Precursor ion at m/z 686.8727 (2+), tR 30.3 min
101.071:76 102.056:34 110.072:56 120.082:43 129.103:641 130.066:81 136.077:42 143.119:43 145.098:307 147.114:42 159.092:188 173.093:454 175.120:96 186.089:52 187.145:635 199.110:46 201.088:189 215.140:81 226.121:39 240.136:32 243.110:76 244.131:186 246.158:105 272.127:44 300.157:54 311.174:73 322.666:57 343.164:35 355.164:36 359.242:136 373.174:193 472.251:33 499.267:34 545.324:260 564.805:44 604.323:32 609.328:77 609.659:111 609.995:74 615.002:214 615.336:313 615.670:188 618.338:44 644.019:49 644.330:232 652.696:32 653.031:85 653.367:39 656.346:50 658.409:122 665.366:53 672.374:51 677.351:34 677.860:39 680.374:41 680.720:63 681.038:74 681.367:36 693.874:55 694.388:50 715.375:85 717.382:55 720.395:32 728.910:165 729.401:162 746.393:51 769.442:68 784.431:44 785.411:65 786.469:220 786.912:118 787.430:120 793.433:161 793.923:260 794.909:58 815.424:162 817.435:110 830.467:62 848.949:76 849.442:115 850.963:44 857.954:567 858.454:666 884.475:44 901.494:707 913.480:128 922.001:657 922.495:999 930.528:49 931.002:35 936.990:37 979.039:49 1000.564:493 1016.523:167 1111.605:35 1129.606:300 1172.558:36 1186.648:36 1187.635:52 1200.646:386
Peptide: TAAEVDQLWLAR
Certainty: 0.99
Other candidates: nothing close
Mods: none; Formula: C61H97N17O19; Monoisotopic mass: 1371.7147 Da; Mass error: +11.8 ppm; Share of listed intensity explained: 32%; Backbone bonds with an ion: 10 of 11; Protein match: CO dehydrogenase flavoprotein-like, FAD-binding, subdomain 2 (DEACI_0105, A0A8S0WDR4); Location: 311-322; Protein's organism: Acididesulfobacillus acetoxydans; Neutral mass: 1371.731 Da
Peak annotations: 175.120: y1 | 246.158: y2 | 359.242: y3 | 545.324: y4 | 658.409: y5 | 786.469: y6 | 901.494: y7 | 1000.564: y8 | 1129.606: y9 | 1200.646: y10 | 173.093: b2 | 244.131: b3 | 373.174: b4 | 769.442: y6-NH3 | 884.475: y7-NH3 | 1111.605: y9-H2O | 226.121: b3-H2O | 355.164: b4-H2O | 145.098: a2 | 677.860: precursor-H2O++ | 272.127: internal AAE | 300.157: internal AEV | 343.164: internal VDQ | 101.071: imm Q | 102.056: imm E | 159.092: imm W

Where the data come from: Organism(s): Acididesulfobacillus acetoxydans. The proteins underwent trypsin digestion. Which instrument and fragmentation? Orbitrap Exploris 480 and HCD.